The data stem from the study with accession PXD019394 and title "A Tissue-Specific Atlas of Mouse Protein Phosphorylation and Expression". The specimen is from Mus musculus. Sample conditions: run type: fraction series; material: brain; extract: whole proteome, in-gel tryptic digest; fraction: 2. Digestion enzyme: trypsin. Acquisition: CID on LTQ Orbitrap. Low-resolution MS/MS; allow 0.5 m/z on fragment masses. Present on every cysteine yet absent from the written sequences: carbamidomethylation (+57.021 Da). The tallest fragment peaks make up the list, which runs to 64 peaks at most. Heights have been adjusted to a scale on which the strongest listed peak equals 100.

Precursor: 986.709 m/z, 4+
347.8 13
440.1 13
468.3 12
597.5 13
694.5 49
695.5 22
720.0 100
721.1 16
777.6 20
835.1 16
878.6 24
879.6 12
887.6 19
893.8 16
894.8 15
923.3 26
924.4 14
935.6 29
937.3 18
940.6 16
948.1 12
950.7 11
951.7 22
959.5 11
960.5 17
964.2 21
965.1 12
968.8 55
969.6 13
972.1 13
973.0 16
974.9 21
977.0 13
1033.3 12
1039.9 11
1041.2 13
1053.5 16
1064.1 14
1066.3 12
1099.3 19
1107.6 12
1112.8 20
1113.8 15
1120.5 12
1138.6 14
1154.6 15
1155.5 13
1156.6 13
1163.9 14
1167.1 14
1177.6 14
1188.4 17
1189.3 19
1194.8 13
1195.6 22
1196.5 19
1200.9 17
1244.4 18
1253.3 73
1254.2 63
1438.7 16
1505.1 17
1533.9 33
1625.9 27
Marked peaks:
ion	m/z
y7	597.5
y8 +P	694.5
y8++	347.8
y10 +PS	878.6
y11 +G	935.6
y11++	468.3
y14 +DSG	1194.8
y16 +PM[Oxidation]	1438.7
y16++	720.0
y20++	923.3
y34+++	1120.5
b9	940.6
b11 +LT	1154.6
b18++	968.8
b21++ +YGG	1107.6
b22++ +Y	1189.3
b23++ +E	1253.3
b29++	1533.9
b31++ +PS	1625.9
y14-NH3	1177.6
y10++ or b4-NH3	440.1
y8 iso1	695.5
y10 iso1	879.6
b11 iso1	1155.5
Match: NDINEAVALLTNER[Deamidated]PGLDYGGYEPM[Oxidation]DSGGPSPGPGGGPR, probability 30%
Neutral mass: 3942.807 Da